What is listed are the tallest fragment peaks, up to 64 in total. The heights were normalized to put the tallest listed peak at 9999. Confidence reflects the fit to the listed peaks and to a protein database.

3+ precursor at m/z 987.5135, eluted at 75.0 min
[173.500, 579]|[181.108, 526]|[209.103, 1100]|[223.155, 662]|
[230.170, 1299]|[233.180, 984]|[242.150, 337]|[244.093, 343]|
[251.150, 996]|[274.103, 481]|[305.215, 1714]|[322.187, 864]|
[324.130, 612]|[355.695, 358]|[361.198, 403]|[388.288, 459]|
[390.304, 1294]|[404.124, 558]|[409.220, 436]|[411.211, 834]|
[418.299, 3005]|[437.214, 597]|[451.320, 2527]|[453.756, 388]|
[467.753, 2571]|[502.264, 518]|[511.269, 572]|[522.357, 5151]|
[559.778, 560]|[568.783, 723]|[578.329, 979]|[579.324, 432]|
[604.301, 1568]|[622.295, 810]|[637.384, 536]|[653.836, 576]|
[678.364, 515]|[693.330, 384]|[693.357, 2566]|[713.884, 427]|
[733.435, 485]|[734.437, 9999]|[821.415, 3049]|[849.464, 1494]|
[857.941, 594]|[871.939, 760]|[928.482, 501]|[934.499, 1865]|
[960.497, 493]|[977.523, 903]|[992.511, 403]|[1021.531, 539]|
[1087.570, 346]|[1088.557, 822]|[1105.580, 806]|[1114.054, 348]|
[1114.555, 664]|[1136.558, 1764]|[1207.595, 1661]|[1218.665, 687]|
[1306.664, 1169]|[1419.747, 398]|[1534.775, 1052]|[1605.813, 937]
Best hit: (+304.21)-IC(+57.02)DQISDAVLDAHLQQDPDAK(+304.21)
Confidence: 0.99
Next best: none found
Elemental formula: C114[13C]14H208N30[15N]4O43S | Calculated mass: 2959.5206 Da | Explained intensity: 78% | Neutral mass: 2959.519 Da
Annotated peaks:
181.108,int(AH-CO)
209.103,int(AH)
223.155,int(HL-CO)
242.150,int(QI)
244.093,int(DQ)
251.150,int(HL)
274.103,int(SDA)
305.215,whole tag
322.187,int(AHL)
324.130,int(DAH)
390.304,a(1)
404.124,int(C(+57.02)DQ)
418.299,b(1)
437.214,int(LDAH)
451.320,y(1)
522.357,y(2)
578.329,b(2)
637.384,y(3)
678.364,y(9)++
693.357,b(3)
713.884,y(10)++
734.437,y(4)
821.415,b(4)
849.464,y(5)
871.939,b(13)++
928.482,b(14)++
934.499,b(5)
960.497,y(6)-NH3
977.523,y(6)
992.511,b(15)++
1021.531,b(6)
1087.570,y(7)-H2O
1088.557,y(7)-NH3
1105.580,y(7)
1114.054,b(17)++
1114.555,b(17)++ isotope
1136.558,b(7)
1207.595,b(8)
1218.665,y(8)
1306.664,b(9)
1419.747,b(10)
1534.775,b(11)
1605.813,b(12)

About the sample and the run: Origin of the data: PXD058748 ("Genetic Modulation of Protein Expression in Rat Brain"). Species of origin: Rattus norvegicus. Sample details: material: whole brain. Proteolysis was carried out with trypsin. The mass spectrometer used was Orbitrap Fusion, with HCD as the fragmentation method.